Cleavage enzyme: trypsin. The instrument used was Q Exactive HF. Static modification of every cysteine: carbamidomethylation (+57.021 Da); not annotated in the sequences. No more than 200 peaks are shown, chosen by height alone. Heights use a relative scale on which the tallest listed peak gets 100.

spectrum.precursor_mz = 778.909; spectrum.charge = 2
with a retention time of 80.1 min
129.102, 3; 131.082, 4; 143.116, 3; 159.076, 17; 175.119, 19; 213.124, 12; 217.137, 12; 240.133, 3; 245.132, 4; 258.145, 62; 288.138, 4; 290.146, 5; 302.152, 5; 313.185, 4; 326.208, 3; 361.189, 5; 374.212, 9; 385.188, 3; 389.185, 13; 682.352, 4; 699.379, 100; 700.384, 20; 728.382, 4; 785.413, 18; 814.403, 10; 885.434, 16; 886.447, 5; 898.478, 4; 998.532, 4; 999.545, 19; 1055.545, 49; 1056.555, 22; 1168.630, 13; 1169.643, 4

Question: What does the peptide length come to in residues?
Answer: Residue count: 15.

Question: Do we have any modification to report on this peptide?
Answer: No reportable modification.

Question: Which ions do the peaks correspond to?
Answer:
| m/z | ion |
|---|---|
| 175.119 | y1 +R |
| 374.212 | y3 +QA |
| 699.379 | y6 +PVE |
| 814.403 | y7 +D |
| 885.434 | y8 +A |
| 998.532 | y9 +I |
| 1055.545 | y10 +G |
| 1168.630 | y11 +I |
| 728.382 | y14++ +GVM |
| 159.076 | b2 +TG |
| 258.145 | b3 +V |
| 389.185 | b4 +M |
| 682.352 | y6-NH3 |
| 240.133 | b3-H2O |
| 131.082 | a2 |
| 361.189 | a4 |
| 217.137 | int. MI-CO |
| 245.132 | int. MI |
| 288.138 | int. GVM |
| 302.152 | int. MIG |
| 700.384 | y6 13C |
| 1056.555 | y10 13C |
| 1169.643 | y11 13C |

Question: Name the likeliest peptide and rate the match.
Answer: TGVMIGIADPVEQAR - 0.99